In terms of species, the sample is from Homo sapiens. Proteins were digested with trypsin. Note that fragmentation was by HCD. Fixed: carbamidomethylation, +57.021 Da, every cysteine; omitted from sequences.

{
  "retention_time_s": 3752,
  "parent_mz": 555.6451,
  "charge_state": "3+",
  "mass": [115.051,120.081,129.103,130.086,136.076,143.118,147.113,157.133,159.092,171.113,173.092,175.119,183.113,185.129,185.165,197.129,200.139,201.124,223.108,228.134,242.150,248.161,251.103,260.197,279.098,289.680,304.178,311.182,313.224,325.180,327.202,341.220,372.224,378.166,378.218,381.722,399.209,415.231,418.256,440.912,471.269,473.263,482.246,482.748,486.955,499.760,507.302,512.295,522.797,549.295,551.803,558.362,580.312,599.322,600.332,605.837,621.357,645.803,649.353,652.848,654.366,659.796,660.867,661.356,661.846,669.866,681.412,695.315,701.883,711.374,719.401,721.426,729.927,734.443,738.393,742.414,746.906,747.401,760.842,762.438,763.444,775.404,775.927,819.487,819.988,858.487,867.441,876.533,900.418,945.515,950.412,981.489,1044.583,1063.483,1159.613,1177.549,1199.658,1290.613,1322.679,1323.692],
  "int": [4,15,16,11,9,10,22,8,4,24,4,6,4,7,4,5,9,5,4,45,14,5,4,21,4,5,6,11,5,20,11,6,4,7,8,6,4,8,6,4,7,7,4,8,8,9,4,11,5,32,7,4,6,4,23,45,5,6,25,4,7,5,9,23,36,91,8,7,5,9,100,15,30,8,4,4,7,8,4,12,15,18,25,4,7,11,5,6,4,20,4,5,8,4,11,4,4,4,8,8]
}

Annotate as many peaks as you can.
b1 at 115.051, y1 at 175.119, a2 at 200.139, b2 at 228.134, b3 at 327.202, int. IVQ at 341.220, y6(2+) at 378.218, y4 at 471.269, y8(2+) at 499.760, y9(2+) at 549.295, y5 at 599.322, y10(2+) at 605.837, y11-H2O(2+) at 660.867, y11-NH3(2+) at 661.356, y11(2+) at 669.866, b12-NH3(2+) at 701.883, y12(2+) at 719.401, b7-H2O at 763.444, y7-NH3 at 867.441, y8-NH3 at 981.489

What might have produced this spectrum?
[Carbamyl]-AIVQLVNERQPQAR
Estimated probability: 0.99

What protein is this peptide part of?
Platelet-activating factor acetylhydrolase IB subunit alpha1 (PAFAH1B3, Q15102), residues 119 to 132.

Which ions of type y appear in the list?
y1, y4, y5, y6, y8, y9, y10, y11 and y12.

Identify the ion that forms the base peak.
Assignment for m/z 719.401: y12(2+), i.e. the last 12 residues (VQLVNERQPQAR), charge 2+.